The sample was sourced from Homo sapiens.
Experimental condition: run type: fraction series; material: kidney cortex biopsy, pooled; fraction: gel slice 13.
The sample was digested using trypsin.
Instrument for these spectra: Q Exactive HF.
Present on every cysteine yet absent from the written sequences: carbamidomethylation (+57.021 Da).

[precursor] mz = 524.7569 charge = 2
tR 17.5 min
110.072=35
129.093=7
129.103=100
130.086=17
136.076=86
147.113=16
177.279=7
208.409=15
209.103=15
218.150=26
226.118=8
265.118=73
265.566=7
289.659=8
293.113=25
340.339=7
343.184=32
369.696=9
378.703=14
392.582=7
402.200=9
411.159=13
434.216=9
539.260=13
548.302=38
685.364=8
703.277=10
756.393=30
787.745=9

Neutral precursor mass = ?
1047.499 Da, calculated as (m/z − 1.00728) × 2.

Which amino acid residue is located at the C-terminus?
Residue: lysine (K).

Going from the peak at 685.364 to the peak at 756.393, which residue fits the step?
The gap amounts to 71.029; the matching residue is alanine (A) at residue mass 71.037.

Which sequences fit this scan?
#1 YEAHSDKAK, probability 99%

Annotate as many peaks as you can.
129.103 = y1-H2O, 136.076 = imm(Y), 265.118 = a2, 548.302 = y5, 110.072 = imm(H), 343.184 = y6++, 756.393 = y7, 218.150 = y2, 293.113 = b2, 130.086 = y1-NH3, 147.113 = y1, 209.103 = int AH, 378.703 = y7++, 411.159 = int AHSD, 703.277 = b6, 369.696 = y7-H2O++, 434.216 = y8-H2O++, 402.200 = int SDKA, 685.364 = y6

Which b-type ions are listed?
b2 and b6.